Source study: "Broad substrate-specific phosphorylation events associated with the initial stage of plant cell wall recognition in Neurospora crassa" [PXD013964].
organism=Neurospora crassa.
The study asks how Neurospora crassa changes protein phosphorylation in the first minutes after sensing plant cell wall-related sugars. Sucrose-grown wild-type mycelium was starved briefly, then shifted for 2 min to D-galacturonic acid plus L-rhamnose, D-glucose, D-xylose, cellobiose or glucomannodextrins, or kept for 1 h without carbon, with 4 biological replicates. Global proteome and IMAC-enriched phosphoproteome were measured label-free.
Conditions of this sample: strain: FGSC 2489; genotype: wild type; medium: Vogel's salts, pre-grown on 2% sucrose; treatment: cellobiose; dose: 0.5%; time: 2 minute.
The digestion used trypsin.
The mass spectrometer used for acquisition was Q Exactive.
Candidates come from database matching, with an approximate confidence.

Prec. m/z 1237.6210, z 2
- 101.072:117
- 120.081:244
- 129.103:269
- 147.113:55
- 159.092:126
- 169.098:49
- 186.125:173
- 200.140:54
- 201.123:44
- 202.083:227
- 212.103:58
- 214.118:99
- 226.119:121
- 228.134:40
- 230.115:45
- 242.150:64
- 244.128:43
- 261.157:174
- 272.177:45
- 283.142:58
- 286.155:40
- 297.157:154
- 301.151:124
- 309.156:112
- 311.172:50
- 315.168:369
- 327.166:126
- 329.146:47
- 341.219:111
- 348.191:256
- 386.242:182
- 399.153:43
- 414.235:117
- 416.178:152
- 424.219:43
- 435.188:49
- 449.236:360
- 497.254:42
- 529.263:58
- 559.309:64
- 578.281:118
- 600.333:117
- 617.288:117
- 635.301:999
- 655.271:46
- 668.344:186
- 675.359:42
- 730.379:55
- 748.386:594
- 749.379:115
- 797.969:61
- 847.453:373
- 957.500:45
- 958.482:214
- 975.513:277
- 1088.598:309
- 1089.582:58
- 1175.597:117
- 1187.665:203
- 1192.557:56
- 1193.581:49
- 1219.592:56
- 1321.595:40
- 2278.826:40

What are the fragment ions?
y1 +K	147.113
y2 +N	261.157
y3 +S	348.191
y4 +T	449.236
y5 +E	578.281
y6 +G	635.301
y7 +I	748.386
y8 +V	847.453
y9 +Q	975.513
y10 +I	1088.598
y11 +V	1187.665
b2 +IS	201.123
b3 +N	315.168
b4 +V	414.235
b5 +D	529.263
y1-H2O	129.103
y2-NH3	244.128
y6-H2O	617.288
y7-H2O	730.379
y9-H2O	957.500
y9-NH3	958.482
b3-H2O	297.157
a4	386.242
internal NV-CO	186.125
internal NI-CO	200.140
internal SN	202.083
internal NV	214.118
internal NI	228.134
internal IQ	242.150
internal SNV-H2O	283.142
internal SNV	301.151
internal NVD	329.146
internal VIQ	341.219
internal SNVD	416.178
imm Q	101.072

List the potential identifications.
ISNVDSQGSGDNIVIQVIGETSNK - secure

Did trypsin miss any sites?
None present.

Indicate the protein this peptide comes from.
NTF2 and RRM domain-containing protein (NCU07574, Q7S118), residues 106 to 129.